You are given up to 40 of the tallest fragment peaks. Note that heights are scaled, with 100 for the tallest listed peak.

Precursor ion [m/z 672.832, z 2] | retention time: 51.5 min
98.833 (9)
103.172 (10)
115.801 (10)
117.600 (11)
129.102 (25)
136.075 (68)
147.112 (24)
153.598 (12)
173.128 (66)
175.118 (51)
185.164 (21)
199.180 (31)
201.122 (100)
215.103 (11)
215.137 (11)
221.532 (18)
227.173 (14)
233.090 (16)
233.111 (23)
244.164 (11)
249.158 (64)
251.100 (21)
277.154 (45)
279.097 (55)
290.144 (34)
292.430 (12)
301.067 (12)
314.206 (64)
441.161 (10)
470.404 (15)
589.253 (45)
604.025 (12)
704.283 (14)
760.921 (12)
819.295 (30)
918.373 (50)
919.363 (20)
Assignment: SILIVDDSPDDR, 0.99
Modified residues: none
Chemical formula: C56H93N15O23
Theoretical neutral mass: 1343.6569 Da
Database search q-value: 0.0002
Protein's organism: Nitrospira moscoviensis
Observed mass: 1343.649 Da
Residues whose order the peaks leave open: S1-I2, V5-D6, S8-D10
Identified fragments:
175.118 y1
290.144 y2
589.253 y5
704.283 y6
918.373 y8
201.122 b2
314.206 b3
173.128 a2
199.180 int IL-CO
215.103 int VD
227.173 int IL

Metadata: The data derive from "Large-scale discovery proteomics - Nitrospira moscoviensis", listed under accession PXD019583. The sample was obtained from Nitrospira moscoviensis. Protease: trypsin. Spectra from Q Exactive.